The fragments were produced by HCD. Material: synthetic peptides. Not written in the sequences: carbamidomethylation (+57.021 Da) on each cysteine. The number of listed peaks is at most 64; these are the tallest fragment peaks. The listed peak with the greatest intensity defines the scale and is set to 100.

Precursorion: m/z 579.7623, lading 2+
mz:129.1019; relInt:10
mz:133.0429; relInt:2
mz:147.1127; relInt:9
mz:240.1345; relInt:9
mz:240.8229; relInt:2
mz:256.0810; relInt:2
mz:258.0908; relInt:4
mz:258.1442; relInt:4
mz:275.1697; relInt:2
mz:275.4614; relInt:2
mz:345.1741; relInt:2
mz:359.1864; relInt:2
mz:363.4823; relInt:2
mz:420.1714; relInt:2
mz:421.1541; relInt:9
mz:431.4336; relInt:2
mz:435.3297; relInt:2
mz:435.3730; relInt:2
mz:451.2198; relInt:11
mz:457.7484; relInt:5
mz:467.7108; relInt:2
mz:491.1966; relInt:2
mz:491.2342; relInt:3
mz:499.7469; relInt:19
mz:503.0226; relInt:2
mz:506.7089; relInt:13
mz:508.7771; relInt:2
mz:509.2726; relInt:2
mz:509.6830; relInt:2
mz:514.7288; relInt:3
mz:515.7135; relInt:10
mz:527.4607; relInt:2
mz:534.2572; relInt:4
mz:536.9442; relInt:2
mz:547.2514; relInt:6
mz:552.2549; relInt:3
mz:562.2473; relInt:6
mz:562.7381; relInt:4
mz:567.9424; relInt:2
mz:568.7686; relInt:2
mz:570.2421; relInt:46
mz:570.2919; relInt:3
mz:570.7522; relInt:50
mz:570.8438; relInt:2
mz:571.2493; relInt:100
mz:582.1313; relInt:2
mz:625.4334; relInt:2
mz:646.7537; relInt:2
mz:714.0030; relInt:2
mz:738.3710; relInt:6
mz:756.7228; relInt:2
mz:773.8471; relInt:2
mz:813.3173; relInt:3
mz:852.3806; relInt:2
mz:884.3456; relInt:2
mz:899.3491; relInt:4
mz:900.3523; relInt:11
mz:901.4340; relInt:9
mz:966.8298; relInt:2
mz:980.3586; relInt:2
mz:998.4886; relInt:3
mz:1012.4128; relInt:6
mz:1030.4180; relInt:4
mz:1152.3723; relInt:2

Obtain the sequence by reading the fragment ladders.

Precursor (2+) at m/z 579.7623: neutral mass 1157.510 Da.

y series, read from the C-terminus, beginning at water plus a proton (19.018):
y1 147.1127: +128.0949 = K
y2 275.1697: +128.0570 = Q
y? 738.3710: +463.2013 = a stretch of undetermined residues
y? 901.4340: +163.0630 = Y
y? 998.4886: +97.0546 = P
The last y ion falls 160.03 short of MH+, which corresponds to C(+57.02)

b series | from N-terminus | start H+ (1.007):
b2 258.0908: +257.0835 = a gap, perhaps C(+57.02) + P, or E + Q
b3 421.1541: +163.0633 = Y
b? 884.3456: +463.1915 = a stretch of undetermined residues
b? 1012.4128: +128.0672 = Q
Between the last b ion and the whole peptide (MH+ - H2O): 128.09 = K

Result: CPY[463.1915]QK, incomplete where a mass is shown.

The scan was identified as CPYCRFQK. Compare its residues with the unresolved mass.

463.1915 = C(cam)RF (calculated 463.200)
Peptide mass: 1157.511 Da (calculated).

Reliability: 95%
Annotated peaks:
y1	147.1127
y2	275.1697
y5	738.3710
y6	901.4340
y6^2+	451.2198
y7	998.4886
y7^2+	499.7469
b2	258.0908
b3	421.1541
b6	884.3456
b7	1012.4128
b7^2+	506.7089
y1-18	129.1019
y2-17	258.1442
y7-17^2+	491.2342
a1	133.0429
prec-18^2+	570.7522
prec-17^2+	571.2493
int. PYCRFQ	852.3806